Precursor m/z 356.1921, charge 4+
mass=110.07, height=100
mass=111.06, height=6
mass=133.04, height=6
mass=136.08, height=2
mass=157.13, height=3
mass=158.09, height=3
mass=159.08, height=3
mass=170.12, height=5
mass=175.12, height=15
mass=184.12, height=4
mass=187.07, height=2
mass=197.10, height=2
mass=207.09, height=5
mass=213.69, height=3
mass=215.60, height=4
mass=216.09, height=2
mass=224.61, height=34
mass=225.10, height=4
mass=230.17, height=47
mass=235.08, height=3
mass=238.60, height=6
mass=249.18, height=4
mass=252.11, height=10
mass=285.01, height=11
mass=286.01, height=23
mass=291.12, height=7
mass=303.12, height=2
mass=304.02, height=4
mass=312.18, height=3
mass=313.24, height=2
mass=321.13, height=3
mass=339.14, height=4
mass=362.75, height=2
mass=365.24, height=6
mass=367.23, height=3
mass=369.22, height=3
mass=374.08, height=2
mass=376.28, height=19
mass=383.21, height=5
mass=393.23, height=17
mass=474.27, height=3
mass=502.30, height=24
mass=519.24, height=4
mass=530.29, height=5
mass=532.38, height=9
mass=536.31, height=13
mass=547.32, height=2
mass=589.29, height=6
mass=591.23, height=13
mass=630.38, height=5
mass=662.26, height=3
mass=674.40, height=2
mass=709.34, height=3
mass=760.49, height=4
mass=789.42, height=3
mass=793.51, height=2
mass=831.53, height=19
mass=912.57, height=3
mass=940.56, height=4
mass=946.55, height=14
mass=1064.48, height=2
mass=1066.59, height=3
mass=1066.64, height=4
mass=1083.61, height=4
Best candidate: HNSHDALDRK[+229.1629] (prob. 0.99)
Modifications: a TMT 6/10/11-plex tag on K10; Theoretical neutral mass: 1420.7374 Da; Explained intensity: 52%; Cleavages seen: 7 of 9; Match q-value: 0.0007; Precursor neutral mass: 1420.739 Da; Order taken from the database: H1-N2, L7-D8
Annotated peaks: imm H = 110.07 | int DA-CO = 159.08 | int DA = 187.07 | int SH-CO = 197.10 | int SH-H2O = 207.09 | int SH = 225.10 | whole tag = 230.17 | b2-NH3+ = 235.08 | b4++ = 238.60 | b2+ = 252.11 | b3-H2O+ = 321.13 | b3+ = 339.14 | y1+ = 376.28 | y2+ = 532.38 | b5+ = 591.23 | y3-NH3+ = 630.38 | b6+ = 662.26 | y4+ = 760.49 | y5+ = 831.53 | y6+ = 946.55 | y7-NH3+ = 1066.59 | y7+ = 1083.61

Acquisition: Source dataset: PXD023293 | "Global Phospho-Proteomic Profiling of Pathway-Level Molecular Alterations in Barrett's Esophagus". The sample material stems from Homo sapiens. The sample: material: esophageal biopsy; multiplexed: Barrett's esophagus, paired adjacent normal and non-Barrett's control biopsies. The digest was prepared with trypsin. Spectrometer: Q Exactive HF-X. Multiply charged fragments may be listed at their singly charged m/z, since the data were charge-deconvoluted.